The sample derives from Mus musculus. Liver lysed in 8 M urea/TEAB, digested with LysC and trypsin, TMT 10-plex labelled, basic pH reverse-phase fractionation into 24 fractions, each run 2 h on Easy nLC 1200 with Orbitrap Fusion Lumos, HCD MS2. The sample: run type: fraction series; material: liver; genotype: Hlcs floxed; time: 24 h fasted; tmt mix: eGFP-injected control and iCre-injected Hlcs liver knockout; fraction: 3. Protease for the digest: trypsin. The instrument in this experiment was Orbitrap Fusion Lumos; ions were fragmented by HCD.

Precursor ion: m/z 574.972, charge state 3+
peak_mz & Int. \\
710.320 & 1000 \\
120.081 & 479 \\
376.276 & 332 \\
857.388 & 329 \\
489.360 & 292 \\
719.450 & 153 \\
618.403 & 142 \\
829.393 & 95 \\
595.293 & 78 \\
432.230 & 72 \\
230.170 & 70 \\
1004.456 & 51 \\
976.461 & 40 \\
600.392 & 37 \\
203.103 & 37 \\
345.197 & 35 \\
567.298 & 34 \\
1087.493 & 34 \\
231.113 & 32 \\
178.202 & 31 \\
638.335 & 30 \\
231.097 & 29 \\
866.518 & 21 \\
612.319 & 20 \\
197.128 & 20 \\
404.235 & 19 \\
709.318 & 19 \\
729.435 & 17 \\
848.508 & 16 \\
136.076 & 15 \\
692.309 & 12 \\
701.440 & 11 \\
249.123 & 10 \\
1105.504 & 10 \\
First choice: [TMT6plex]-DSYDFFTEIK[TMT6plex] (prob. 99%)
Share of listed intensity explained: 96%
Bonds covered: 9 of 9
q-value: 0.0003
Residues whose order the peaks leave open: none
Fragment ions:
120.081,immonium F
136.076,immonium Y
203.103,internal-TE-CO
230.170,tag ion
231.097,internal-TE
231.113,internal-FT-H2O
249.123,internal-FT
345.197,b1
376.276,y1
404.235,a2
432.230,b2
489.360,y2
567.298,a3
595.293,b3
600.392,y3-H2O
618.403,y3
692.309,b4-H2O
701.440,y4-H2O
710.320,b4
719.450,y4
829.393,a5
848.508,y5-H2O
857.388,b5
866.518,y5
976.461,a6
1004.456,b6
1087.493,b7-H2O
1105.504,b7